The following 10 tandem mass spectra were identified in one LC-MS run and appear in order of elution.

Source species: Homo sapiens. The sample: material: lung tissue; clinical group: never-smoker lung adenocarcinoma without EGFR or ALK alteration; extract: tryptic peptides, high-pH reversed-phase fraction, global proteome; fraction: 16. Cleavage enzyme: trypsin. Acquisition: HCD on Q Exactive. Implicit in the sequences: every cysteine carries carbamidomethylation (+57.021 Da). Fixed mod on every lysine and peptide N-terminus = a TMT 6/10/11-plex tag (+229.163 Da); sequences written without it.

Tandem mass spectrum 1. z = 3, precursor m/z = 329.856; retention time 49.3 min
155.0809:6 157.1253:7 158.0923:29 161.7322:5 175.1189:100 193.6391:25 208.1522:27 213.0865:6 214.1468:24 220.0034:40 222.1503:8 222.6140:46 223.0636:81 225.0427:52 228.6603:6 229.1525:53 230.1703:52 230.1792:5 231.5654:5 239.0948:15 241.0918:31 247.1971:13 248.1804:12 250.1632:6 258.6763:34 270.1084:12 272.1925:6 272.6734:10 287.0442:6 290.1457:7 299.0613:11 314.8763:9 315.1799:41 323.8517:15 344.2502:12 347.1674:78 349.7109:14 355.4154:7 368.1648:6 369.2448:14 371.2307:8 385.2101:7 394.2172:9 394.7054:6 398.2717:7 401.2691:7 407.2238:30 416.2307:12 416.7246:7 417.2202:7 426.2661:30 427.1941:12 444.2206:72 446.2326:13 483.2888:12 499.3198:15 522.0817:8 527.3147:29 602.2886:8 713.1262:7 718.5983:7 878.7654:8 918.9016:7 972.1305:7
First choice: RGTPGDR
Posterior probability: 99%
Also possible: none in contention
Protein match: Collagen alpha-6(VI) chain (COL6A6, A6NMZ7)
Position in protein: 1496-1502
Neutral mass: 986.546 Da
Residues whose order the peaks leave open: none
Peak labels:
- y1+, 175.1189
- y2+, 290.1457
- y3+, 347.1674
- y4+, 444.2206
- y4++, 222.6140
- y6+, 602.2886
- b1++, 193.6391
- b2++, 222.1503
- b3++, 272.6734
- b5++, 349.7109
- b6++, 407.2238
- y1-NH3+, 158.0923
- y4-NH3+, 427.1941
- b2-NH3+, 426.2661
- b3-NH3+, 527.3147
- prec-H2O+++, 323.8517
- internal PG, 155.0809
- internal PGD, 270.1084
- intact tag, 230.1703

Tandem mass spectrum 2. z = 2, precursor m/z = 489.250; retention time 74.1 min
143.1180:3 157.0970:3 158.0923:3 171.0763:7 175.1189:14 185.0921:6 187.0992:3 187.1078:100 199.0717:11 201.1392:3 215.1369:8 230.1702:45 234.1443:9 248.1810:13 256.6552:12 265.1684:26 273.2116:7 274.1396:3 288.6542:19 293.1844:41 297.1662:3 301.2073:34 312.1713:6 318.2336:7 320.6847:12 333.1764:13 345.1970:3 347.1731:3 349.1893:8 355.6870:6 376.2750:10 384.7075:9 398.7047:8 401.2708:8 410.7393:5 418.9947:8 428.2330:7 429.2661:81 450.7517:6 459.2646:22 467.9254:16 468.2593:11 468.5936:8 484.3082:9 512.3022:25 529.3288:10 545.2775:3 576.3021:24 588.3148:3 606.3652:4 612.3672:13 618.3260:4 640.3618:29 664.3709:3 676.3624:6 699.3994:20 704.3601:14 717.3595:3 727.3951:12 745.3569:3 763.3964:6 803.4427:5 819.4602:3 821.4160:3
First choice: AQM[Oxidation]QSPA
Posterior probability: 99%
Also possible: none in contention
Protein match: Plasma kallikrein (KLKB1, P03952)
Position in protein: 632-638
Neutral mass: 976.485 Da
Residues whose order the peaks leave open: P6-A7
Peak labels:
- y2+, 187.1078
- y3+, 274.1396
- b1+, 301.2073
- b2+, 429.2661
- b3+, 576.3021
- b4+, 704.3601
- b3-CH4SO+, 512.3022
- b4-CH4SO+, 640.3618
- b5-CH4SO+, 727.3951
- a1+, 273.2116
- a2+, 401.2708
- a4+, 676.3624
- intact tag, 230.1702

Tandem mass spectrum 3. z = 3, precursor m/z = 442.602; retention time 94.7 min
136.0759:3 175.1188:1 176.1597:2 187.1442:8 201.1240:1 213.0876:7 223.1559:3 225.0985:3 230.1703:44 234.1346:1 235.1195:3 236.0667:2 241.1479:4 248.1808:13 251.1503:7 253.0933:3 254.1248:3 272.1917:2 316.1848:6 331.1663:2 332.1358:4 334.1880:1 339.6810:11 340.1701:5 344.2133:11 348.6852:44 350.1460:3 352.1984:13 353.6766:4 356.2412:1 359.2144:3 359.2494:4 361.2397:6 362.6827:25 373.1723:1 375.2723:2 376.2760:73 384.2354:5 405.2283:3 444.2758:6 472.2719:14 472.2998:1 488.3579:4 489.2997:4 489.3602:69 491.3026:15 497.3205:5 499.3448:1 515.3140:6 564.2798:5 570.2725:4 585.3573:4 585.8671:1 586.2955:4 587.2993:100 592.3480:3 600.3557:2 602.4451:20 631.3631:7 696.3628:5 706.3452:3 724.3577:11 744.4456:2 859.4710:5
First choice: NQDHLLK
Posterior probability: 99%
Also possible: none in contention
Protein match: Rapamycin-insensitive companion of mTOR (RICTOR, Q6R327)
Position in protein: 693-699
Neutral mass: 1324.784 Da
Residues whose order the peaks leave open: none
Peak labels:
- y1+, 376.2760
- y2+, 489.3602
- y3+, 602.4451
- b1+, 344.2133
- b2+, 472.2719
- b3+, 587.2993
- b4+, 724.3577
- b4++, 362.6827
- y1-NH3+, 359.2494
- b3-NH3+, 570.2725
- b4-H2O+, 706.3452
- b4-H2O++, 353.6766
- a2+, 444.2758
- a4+, 696.3628
- internal HL-CO, 223.1559
- internal DH-CO, 225.0985
- internal HL, 251.1503
- internal DH, 253.0933
- intact tag, 230.1703

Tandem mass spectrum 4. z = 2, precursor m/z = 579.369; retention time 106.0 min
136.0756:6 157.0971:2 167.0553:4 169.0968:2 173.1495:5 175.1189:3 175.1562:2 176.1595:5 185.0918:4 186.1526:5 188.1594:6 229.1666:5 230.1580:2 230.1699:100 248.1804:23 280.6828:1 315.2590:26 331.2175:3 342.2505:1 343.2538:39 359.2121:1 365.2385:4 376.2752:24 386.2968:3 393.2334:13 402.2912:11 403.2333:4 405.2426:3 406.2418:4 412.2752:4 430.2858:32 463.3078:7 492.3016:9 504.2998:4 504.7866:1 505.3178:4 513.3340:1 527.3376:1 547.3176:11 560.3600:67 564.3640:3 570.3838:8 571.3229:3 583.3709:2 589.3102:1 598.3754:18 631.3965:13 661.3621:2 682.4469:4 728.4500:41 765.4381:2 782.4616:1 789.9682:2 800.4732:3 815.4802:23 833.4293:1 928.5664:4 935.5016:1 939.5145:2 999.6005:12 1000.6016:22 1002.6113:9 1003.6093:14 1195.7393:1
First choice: LSPAPSK
Posterior probability: 99%
Also possible: none in contention
Protein match: Nuclear factor NF-kappa-B p105 subunit (NFKB1, P19838)
Position in protein: 850-856
Neutral mass: 1156.723 Da
Residues whose order the peaks leave open: none
Peak labels:
- y1+, 376.2752
- y2+, 463.3078
- y3+, 560.3600
- y4+, 631.3965
- y5+, 728.4500
- y6+, 815.4802
- b1+, 343.2538
- b2+, 430.2858
- b3+, 527.3376
- b4+, 598.3754
- b6+, 782.4616
- b2-H2O+, 412.2752
- a1+, 315.2590
- a2+, 402.2912
- a4+, 570.3838
- internal SP-CO, 157.0971
- internal PA, 169.0968
- internal SP, 185.0918
- intact tag, 230.1699

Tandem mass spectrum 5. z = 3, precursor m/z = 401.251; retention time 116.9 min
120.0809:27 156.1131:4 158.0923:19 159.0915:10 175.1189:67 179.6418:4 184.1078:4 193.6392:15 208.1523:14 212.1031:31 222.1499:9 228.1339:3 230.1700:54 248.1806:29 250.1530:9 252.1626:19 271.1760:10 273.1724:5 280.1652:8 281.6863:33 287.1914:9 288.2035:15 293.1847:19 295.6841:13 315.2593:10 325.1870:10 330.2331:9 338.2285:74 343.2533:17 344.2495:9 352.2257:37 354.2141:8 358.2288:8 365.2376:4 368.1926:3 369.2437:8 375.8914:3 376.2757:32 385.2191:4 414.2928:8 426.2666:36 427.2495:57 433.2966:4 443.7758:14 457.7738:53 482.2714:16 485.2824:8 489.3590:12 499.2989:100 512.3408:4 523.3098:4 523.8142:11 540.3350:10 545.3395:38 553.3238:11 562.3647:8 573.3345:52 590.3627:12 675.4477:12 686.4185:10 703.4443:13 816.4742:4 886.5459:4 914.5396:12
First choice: RGFIPNIR
Posterior probability: 99%
Also possible: none in contention
Neutral mass: 1200.731 Da
Residues whose order the peaks leave open: P5-N6
Peak labels:
- y1+, 175.1189
- y2+, 288.2035
- y4+, 499.2989
- y4++, 250.1530
- y7+, 816.4742
- b1++, 193.6392
- b2++, 222.1499
- b3+, 590.3627
- b3++, 295.6841
- b4+, 703.4443
- b4++, 352.2257
- b6+, 914.5396
- b6++, 457.7738
- y1-NH3+, 158.0923
- y2-NH3+, 271.1760
- y3-NH3+, 385.2191
- y4-NH3+, 482.2714
- b2-NH3+, 426.2666
- b3-NH3+, 573.3345
- b4-NH3+, 686.4185
- a3+, 562.3647
- a4+, 675.4477
- a6+, 886.5459
- internal PN-CO, 184.1078
- internal PN, 212.1031
- internal NI, 228.1339
- internal IPN, 325.1870
- imm F, 120.0809
- intact tag, 230.1700

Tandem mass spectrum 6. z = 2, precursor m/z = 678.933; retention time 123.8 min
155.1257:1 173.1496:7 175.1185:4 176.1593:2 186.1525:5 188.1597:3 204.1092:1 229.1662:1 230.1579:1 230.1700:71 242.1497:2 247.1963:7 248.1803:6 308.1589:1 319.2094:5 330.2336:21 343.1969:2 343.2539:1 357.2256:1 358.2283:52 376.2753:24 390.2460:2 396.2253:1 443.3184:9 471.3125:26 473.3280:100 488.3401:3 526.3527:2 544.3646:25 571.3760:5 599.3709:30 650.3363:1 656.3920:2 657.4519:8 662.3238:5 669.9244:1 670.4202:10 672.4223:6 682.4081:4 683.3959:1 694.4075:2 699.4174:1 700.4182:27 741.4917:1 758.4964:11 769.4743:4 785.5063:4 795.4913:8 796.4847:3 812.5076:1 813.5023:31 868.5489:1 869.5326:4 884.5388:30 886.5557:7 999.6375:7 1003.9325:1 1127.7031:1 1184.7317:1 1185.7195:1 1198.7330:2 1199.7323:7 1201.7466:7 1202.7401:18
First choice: QLQTLAPK
Posterior probability: 99%
Also possible: none in contention
Protein match: 5'-3' exonuclease PLD3 (PLD3, Q8IV08)
Position in protein: 150-157
Neutral mass: 1355.851 Da
Residues whose order the peaks leave open: none
Peak labels:
- y1+, 376.2753
- y2+, 473.3280
- y3+, 544.3646
- y4+, 657.4519
- y5+, 758.4964
- y6+, 886.5557
- y7+, 999.6375
- b1+, 358.2283
- b2+, 471.3125
- b3+, 599.3709
- b4+, 700.4182
- b5+, 813.5023
- b6+, 884.5388
- y3-H2O+, 526.3527
- y6-H2O+, 868.5489
- y6-NH3+, 869.5326
- b4-H2O+, 682.4081
- b4-NH3+, 683.3959
- b5-H2O+, 795.4913
- a1+, 330.2336
- a2+, 443.3184
- a3+, 571.3760
- a4+, 672.4223
- a5+, 785.5063
- prec-H2O++, 669.9244
- prec-NH3++, 670.4202
- internal LQ, 242.1497
- internal LQT, 343.1969
- intact tag, 230.1700

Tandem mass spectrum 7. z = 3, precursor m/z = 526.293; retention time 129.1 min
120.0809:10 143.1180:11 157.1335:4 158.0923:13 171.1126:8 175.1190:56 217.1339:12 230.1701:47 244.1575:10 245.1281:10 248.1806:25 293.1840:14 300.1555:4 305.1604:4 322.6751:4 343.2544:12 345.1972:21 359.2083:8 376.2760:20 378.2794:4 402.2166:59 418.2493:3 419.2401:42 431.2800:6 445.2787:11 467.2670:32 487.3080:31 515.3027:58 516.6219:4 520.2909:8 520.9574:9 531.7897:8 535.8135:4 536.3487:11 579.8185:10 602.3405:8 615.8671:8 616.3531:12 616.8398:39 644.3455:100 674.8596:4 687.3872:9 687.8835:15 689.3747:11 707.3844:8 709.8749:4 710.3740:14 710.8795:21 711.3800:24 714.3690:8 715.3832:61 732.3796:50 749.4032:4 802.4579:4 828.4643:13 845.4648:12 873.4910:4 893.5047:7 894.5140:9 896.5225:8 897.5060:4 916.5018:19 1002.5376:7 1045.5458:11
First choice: DGIEALSSRPFR
Posterior probability: 99%
Also possible: none in contention
Protein match: Ubiquitin carboxyl-terminal hydrolase 24 (USP24, Q9UPU5)
Position in protein: 1263-1274
Neutral mass: 1575.857 Da
Residues whose order the peaks leave open: P10-F11
Peak labels:
- y1+, 175.1190
- y3+, 419.2401
- y6+, 749.4032
- y8++, 467.2670
- y9++, 531.7897
- y11++, 616.8398
- b1+, 345.1972
- b2+, 402.2166
- b3+, 515.3027
- b4+, 644.3455
- b5+, 715.3832
- b6+, 828.4643
- b8+, 1002.5376
- b9++, 579.8185
- y1-NH3+, 158.0923
- y2-NH3+, 305.1604
- y6-NH3+, 732.3796
- y7-NH3+, 845.4648
- y8-NH3+, 916.5018
- y9-NH3+, 1045.5458
- a3+, 487.3080
- a4+, 616.3531
- a5+, 687.3872
- prec-H2O+++, 520.2909
- internal GI-CO, 143.1180
- internal GI, 171.1126
- internal PF-CO, 217.1339
- internal PF, 245.1281
- internal GIE, 300.1555
- imm F, 120.0809
- intact tag, 230.1701

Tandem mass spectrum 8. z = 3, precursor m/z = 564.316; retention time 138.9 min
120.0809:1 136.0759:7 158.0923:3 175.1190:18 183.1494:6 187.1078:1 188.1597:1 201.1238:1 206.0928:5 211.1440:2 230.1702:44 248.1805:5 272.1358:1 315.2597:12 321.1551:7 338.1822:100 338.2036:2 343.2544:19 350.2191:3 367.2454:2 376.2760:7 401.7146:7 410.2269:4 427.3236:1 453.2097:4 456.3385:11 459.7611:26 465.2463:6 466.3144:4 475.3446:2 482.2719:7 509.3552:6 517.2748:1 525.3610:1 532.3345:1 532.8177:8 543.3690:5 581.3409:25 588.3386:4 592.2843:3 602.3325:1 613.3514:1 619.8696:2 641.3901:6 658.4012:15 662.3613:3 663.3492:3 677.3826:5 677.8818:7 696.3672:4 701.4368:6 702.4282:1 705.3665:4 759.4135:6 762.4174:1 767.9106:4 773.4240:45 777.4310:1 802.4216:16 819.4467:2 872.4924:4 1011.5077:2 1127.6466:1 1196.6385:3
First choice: ILSDDVPIRDYR
Posterior probability: 99%
Also possible: none in contention
Protein match: UV excision repair protein RAD23 homolog A (RAD23A, P54725)
Position in protein: 54-65
Neutral mass: 1689.926 Da
Residues whose order the peaks leave open: P7-R9
Peak labels:
- y1+, 175.1190
- y2+, 338.1822
- y3+, 453.2097
- y6+, 819.4467
- y6++, 410.2269
- y7++, 459.7611
- y8++, 517.2748
- b1+, 343.2544
- b2+, 456.3385
- b3+, 543.3690
- b4+, 658.4012
- b5+, 773.4240
- b6+, 872.4924
- b9++, 619.8696
- b10++, 677.3826
- y1-NH3+, 158.0923
- y2-NH3+, 321.1551
- y4-NH3+, 592.2843
- y5-NH3+, 705.3665
- y6-NH3+, 802.4216
- y6-NH3++, 401.7146
- b3-H2O+, 525.3610
- a1+, 315.2597
- internal PI-CO, 183.1494
- internal LS, 201.1238
- internal PI, 211.1440
- internal RD, 272.1358
- internal PIR, 367.2454
- internal VPIR, 466.3144
- internal PIRD, 482.2719
- imm Y, 136.0759
- intact tag, 230.1702
- b10++ isotope, 677.8818

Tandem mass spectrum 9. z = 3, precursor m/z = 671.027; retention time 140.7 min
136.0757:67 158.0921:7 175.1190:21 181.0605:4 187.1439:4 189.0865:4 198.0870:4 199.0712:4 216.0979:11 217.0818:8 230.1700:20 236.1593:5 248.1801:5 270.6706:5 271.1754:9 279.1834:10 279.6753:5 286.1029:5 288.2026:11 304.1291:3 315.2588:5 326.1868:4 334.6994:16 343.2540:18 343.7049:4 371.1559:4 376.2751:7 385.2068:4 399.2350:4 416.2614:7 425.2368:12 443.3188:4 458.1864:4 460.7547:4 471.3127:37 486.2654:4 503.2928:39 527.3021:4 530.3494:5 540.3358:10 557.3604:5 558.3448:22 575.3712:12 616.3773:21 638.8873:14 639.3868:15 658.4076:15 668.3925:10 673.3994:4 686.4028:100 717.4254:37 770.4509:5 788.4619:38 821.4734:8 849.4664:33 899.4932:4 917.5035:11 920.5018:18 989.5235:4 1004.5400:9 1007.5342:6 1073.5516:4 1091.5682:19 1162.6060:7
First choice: LQSQYASSEATISQLR
Posterior probability: 99%
Also possible: none in contention
Protein match: Early endosome antigen 1 (EEA1, Q15075)
Position in protein: 258-273
Neutral mass: 2010.059 Da
Residues whose order the peaks leave open: none
Peak labels:
- y1+, 175.1190
- y2+, 288.2026
- y3+, 416.2614
- y4+, 503.2928
- y5+, 616.3773
- y6+, 717.4254
- y7+, 788.4619
- y8+, 917.5035
- y9+, 1004.5400
- y10+, 1091.5682
- y11+, 1162.6060
- b1+, 343.2540
- b2+, 471.3127
- b3+, 558.3448
- b4+, 686.4028
- b5+, 849.4664
- b6+, 920.5018
- b7+, 1007.5342
- y1-NH3+, 158.0921
- y2-NH3+, 271.1754
- y3-NH3+, 399.2350
- y4-NH3+, 486.2654
- y7-H2O+, 770.4509
- y8-H2O+, 899.4932
- y10-H2O+, 1073.5516
- b3-H2O+, 540.3358
- b4-H2O+, 668.3925
- b7-H2O+, 989.5235
- a1+, 315.2588
- a2+, 443.3188
- a3+, 530.3494
- a4+, 658.4076
- a5+, 821.4734
- internal SE-CO, 189.0865
- internal QS-H2O, 198.0870
- internal SE-H2O, 199.0712
- internal QS, 216.0979
- internal SE, 217.0818
- imm Y, 136.0757
- intact tag, 230.1700

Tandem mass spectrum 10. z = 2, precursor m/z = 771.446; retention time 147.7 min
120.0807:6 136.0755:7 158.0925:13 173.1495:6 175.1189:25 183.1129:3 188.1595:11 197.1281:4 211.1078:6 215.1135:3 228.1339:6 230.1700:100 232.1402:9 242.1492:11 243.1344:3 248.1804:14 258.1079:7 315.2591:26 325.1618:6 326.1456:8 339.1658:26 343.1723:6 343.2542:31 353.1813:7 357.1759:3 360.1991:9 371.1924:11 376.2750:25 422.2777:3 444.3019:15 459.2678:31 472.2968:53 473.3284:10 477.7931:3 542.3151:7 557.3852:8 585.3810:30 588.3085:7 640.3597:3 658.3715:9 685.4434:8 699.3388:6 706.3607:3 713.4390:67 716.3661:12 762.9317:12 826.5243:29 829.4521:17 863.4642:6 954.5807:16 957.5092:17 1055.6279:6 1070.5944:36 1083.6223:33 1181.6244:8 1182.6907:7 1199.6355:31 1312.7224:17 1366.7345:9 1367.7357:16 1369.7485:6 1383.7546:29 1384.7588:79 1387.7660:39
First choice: LELQLQEVQGR
Posterior probability: 99%
Also possible: none in contention
Protein match: Myosin-14 (MYH14, Q7Z406)
Position in protein: 1274-1284
Neutral mass: 1540.877 Da
Residues whose order the peaks leave open: none
Peak labels:
- y1+, 175.1189
- y2+, 232.1402
- y3+, 360.1991
- y4+, 459.2678
- y5+, 588.3085
- y6+, 716.3661
- y7+, 829.4521
- y8+, 957.5092
- y9+, 1070.5944
- y10+, 1199.6355
- b1+, 343.2542
- b2+, 472.2968
- b3+, 585.3810
- b4+, 713.4390
- b5+, 826.5243
- b6+, 954.5807
- b7+, 1083.6223
- b8+, 1182.6907
- y1-NH3+, 158.0925
- y2-NH3+, 215.1135
- y3-NH3+, 343.1723
- y6-NH3+, 699.3388
- y10-H2O+, 1181.6244
- a1+, 315.2591
- a2+, 444.3019
- a3+, 557.3852
- a4+, 685.4434
- a7+, 1055.6279
- prec-NH3++, 762.9317
- internal VQ, 228.1339
- internal LQ, 242.1492
- internal EL, 243.1344
- internal QE, 258.1079
- internal QEV-H2O, 339.1658
- internal ELQ-H2O, 353.1813
- internal QEV, 357.1759
- internal ELQ, 371.1924
- intact tag, 230.1700